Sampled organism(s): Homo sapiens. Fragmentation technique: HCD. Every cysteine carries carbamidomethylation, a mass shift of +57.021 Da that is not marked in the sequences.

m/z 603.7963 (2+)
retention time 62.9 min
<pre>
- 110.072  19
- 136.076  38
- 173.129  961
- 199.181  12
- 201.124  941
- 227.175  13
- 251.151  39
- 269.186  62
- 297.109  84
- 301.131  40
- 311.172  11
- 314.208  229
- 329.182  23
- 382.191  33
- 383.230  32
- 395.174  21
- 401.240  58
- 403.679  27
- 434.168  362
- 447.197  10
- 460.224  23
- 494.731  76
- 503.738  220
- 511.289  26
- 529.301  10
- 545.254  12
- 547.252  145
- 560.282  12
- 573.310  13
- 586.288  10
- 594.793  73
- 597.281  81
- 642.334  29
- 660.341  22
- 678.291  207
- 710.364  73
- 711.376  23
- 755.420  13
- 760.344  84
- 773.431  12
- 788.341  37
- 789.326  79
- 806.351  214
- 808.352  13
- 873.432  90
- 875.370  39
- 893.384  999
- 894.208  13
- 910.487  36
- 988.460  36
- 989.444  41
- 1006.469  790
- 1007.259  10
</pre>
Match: SLLSQMLHYD
Estimated confidence: high, 99%
Other possibilities: nothing close
Modifications: none
Molecular formula: C53H83N13O17S
Bonds covered: 8 of 9
Protein: Cyclin-dependent kinase 2 (CDK2, P24941)
Residues: 261-270
Organism: Homo sapiens
Precursor neutral mass: 1205.578 Da
Residues whose order the peaks leave open: Y9-D10
Identified fragments:
mz,ion
110.072,imm H
136.076,imm Y
173.129,a2
199.181,internal-LL-CO
201.124,b2
227.175,internal-LL
251.151,internal-LH
297.109,y2
301.131,internal-HY
311.172,internal-LSQ-H2O
314.208,b3
329.182,internal-LSQ
382.191,internal-MLH
383.230,b4-H2O
401.240,b4
403.679,y6²⁺
434.168,y3
447.197,y7²⁺
460.224,internal-LSQM
494.731,y8-H2O²⁺
503.738,y8²⁺
511.289,b5-H2O
529.301,b5
545.254,internal-MLHY
547.252,y4
560.282,y9²⁺
594.793,p-H2O²⁺
642.334,b6-H2O
660.341,b6
678.291,y5
755.420,b7-H2O
773.431,b7
788.341,y6-H2O
789.326,y6-NH3
806.351,y6
875.370,y7-H2O
893.384,y7
910.487,b8
988.460,y8-H2O
989.444,y8-NH3
1006.469,y8